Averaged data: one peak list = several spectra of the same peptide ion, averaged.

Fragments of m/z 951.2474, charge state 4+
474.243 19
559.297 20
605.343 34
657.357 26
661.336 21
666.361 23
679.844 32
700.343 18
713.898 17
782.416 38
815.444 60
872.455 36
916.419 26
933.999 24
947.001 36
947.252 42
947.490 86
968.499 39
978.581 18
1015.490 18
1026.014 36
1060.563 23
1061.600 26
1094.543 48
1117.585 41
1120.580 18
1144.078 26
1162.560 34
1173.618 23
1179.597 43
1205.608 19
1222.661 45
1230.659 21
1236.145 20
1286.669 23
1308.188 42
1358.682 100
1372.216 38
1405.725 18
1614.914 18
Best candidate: RSTIFPNMIGLTIAVHN[+0.9840]GRQHVPVFVTDEMVGHK (prob. 99%)
Modified residues: deamidation on N17 | Elemental formula: C169H269N49O47S2 | Theoretical neutral mass: 3800.9607 Da | Explained intensity: 80% | Backbone bonds with an ion: 18 of 33 | Species: Escherichia coli | Stretches of unproven order: R1-F5, P6-M8, G18-H21, P23-V24, T27-D28, E29-G32, H33-K34
Annotation: 474.24 is b8++ | 559.30 is b10++ | 605.34 is b5 | 657.36 is b12-H2O++ | 666.36 is b12++ | 679.84 is y12++ | 700.34 is y6 | 713.90 is b13-H2O++ | 782.42 is b21+++ | 815.44 is b22+++ | 916.42 is y8 | 934.00 is b17++ | 947.00 is precursor-NH3++++ | 947.25 is precursor-NH3++++ isotope | 947.49 is precursor-NH3++++ 2nd isotope | 968.50 is y17++ | 1015.49 is y9 | 1026.01 is y18++ | 1060.56 is b9 | 1094.54 is y19++ | 1117.59 is b10 | 1144.08 is y20++ | 1162.56 is y10 | 1173.62 is b32+++ | 1179.60 is y21++ | 1222.66 is b22++ | 1236.15 is y22++ | 1286.67 is y23++ | 1358.68 is y12 | 1614.91 is b15

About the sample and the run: The sample derives from Escherichia coli. Which fragmentation method? HCD.